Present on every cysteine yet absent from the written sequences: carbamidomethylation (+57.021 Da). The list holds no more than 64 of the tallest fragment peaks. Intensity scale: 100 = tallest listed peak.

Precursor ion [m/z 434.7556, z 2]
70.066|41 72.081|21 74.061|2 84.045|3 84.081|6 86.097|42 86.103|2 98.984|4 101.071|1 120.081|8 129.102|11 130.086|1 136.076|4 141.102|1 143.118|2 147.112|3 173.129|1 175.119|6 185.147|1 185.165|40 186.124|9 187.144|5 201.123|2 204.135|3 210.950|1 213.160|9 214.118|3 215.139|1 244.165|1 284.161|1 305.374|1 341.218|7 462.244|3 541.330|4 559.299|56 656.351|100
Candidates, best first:
1. VLPPTWR [leaning]
Precursor neutral mass: 867.497 Da
Matched peaks: 656.351 -> y5, 559.299 -> y4, 86.097 -> imm L/I, 70.066 -> imm P, 185.165 -> a2, 72.081 -> imm V, 213.160 -> b2, 175.119 -> y1, 462.244 -> y3, 74.061 -> imm T

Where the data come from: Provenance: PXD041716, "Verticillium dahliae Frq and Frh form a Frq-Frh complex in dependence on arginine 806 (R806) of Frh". Sample organism: Verticillium dahliae JR2. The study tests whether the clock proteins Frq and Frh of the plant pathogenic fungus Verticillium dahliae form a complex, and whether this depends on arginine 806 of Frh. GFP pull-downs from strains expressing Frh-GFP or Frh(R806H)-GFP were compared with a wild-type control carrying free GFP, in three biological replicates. Sample details: strain: JR2; material: mycelium; medium: simulated xylem medium; time: 2 days; extract: GFP pull-down eluate. The enzyme used for digestion was trypsin. MS/MS acquired on Q Exactive HF. The peak lists were processed by MaxQuant, which moves fragments of known charge to their 1+ m/z.